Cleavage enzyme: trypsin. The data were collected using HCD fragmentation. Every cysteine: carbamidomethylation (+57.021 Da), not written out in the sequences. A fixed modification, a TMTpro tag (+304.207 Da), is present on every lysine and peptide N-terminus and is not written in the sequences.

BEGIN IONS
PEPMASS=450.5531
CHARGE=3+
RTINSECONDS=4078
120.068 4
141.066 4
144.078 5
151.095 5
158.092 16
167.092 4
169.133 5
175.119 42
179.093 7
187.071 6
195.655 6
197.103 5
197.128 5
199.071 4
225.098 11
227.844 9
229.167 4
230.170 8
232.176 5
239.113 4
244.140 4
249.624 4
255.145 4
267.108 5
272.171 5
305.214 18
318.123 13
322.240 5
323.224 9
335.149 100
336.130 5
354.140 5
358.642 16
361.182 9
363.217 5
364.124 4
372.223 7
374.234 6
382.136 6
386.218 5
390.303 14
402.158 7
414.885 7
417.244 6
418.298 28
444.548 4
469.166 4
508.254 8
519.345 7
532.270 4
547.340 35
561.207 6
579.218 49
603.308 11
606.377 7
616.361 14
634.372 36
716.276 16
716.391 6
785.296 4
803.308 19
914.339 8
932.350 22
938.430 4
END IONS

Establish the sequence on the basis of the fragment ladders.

Since the precursor at m/z 450.5531 has charge 3+, its neutral mass is 1348.637 Da.

y-ion series, C-terminus onward, starting at 19.018 (water plus a proton):
y1 175.119: +156.101 = R
y2 335.149: +160.030 = C(+57.02)
y4 579.218: +244.069 = maybe D + E, or M(+15.99) + P; order not shown
y5 716.276: +137.058 = H
y6 803.308: +87.032 = S
y7 932.350: +129.042 = E
Subtract the last y ion from the whole peptide (MH+): 417.29 = L/I with the terminal +304.21

b series, read from the N-terminus, beginning at a proton (1.007):
b1 418.298: +417.291 = L/I with the terminal +304.21
b2 547.340: +129.042 = E
b3 634.372: +87.032 = S

Together the steps give LESH<gap 244.069>CR, with each open stretch written as its mass. I and L are not distinguished.

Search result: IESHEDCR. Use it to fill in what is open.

The gap of 244.069 is ED, calculated 244.070.
Calculated mass 1348.637 Da; observed 1348.637 Da.

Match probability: 99%
Labelled peaks: [(175.12, "y1"), (335.15, "y2"), (579.22, "y4"), (716.28, "y5"), (358.64, "y5++"), (803.31, "y6"), (402.16, "y6++"), (932.35, "y7"), (418.30, "b1"), (547.34, "b2"), (634.37, "b3"), (386.22, "b4++"), (508.25, "b6++"), (158.09, "y1-NH3"), (318.12, "y2-NH3"), (561.21, "y4-H2O"), (785.30, "y6-H2O"), (914.34, "y7-H2O"), (616.36, "b3-H2O"), (390.30, "a1"), (519.35, "a2"), (606.38, "a3"), (444.55, "precursor-H2O+++"), (197.10, "int SH-CO"), (225.10, "int SH"), (239.11, "int HE-CO"), (267.11, "int HE"), (336.13, "int ESH-H2O"), (354.14, "int ESH"), (364.12, "int HED-H2O"), (382.14, "int HED"), (469.17, "int SHED"), (305.21, "cleaved tag")]